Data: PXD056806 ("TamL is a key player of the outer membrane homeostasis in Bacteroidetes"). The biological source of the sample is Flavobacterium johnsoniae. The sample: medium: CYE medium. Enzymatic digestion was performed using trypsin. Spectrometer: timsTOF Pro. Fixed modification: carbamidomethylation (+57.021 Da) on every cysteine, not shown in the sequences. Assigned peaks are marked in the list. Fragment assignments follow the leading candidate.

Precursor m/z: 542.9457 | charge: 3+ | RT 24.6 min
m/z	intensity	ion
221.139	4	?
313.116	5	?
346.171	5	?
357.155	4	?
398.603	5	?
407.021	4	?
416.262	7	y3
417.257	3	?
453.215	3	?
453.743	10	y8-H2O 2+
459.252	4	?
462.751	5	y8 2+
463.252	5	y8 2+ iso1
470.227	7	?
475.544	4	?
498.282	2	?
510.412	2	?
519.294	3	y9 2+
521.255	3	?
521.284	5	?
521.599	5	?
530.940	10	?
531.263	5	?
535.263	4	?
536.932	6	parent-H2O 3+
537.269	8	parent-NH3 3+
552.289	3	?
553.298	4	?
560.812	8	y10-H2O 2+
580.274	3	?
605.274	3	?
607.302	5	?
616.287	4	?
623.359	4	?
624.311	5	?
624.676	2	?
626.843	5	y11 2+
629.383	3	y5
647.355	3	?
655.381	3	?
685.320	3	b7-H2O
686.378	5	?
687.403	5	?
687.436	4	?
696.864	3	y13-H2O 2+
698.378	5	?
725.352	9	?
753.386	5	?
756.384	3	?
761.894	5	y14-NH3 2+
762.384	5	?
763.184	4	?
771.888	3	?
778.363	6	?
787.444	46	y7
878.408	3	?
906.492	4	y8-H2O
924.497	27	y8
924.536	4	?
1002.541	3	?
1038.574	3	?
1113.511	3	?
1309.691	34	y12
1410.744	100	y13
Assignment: SETGNTIHTGNVQLR, 99%
PTMs: none; Molecular formula: C66H111N23O25; Mass error: +1.9 ppm; Explained intensity: 59%; Backbone bonds with an ion: 8 of 14; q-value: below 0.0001; Source protein: Uncharacterized protein (SAMN05444388_11161, A0A1M5TBR5); Organism: Flavobacterium johnsoniae; Observed mass: 1625.815 Da; Residues whose order the peaks leave open: S1-E2, N5-T6, T9-G10, N11-V12, Q13-R15